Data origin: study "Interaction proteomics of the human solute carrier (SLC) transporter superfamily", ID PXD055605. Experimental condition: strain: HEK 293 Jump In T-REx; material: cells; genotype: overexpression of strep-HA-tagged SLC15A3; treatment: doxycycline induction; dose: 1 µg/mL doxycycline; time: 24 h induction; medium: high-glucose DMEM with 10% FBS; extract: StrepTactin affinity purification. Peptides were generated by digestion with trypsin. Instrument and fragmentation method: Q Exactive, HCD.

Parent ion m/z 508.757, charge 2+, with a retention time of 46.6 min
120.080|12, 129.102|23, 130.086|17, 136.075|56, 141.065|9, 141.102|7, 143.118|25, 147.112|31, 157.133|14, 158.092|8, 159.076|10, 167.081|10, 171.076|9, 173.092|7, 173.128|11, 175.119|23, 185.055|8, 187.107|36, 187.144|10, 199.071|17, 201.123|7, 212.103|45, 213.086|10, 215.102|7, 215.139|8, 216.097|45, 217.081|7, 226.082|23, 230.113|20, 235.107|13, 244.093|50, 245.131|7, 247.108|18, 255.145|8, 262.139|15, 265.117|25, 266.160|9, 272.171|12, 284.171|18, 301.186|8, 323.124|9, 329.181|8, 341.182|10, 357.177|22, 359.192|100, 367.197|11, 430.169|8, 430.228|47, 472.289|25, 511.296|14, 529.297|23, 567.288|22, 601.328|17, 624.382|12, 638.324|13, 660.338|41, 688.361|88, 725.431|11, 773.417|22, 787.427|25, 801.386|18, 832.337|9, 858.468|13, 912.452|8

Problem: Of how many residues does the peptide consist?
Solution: Number of residues: 9.

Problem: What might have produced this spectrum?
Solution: {"NEIMVAPDK": 0.99}

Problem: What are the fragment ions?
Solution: y3 at 359.192, b2 at 244.093, y4 at 430.228, a2 at 216.097, y6 at 660.338, y1 at 147.112, y1-H2O at 129.102, y5 at 529.297, b2-H2O at 226.082, y7 at 773.417, b3 at 357.177, y1-NH3 at 130.086, y2 at 262.139, y3-H2O at 341.182, a3 at 329.181

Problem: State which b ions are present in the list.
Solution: b2 and b3.

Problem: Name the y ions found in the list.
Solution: y1, y2, y3, y4, y5, y6 and y7.

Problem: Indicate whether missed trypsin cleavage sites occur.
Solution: None present.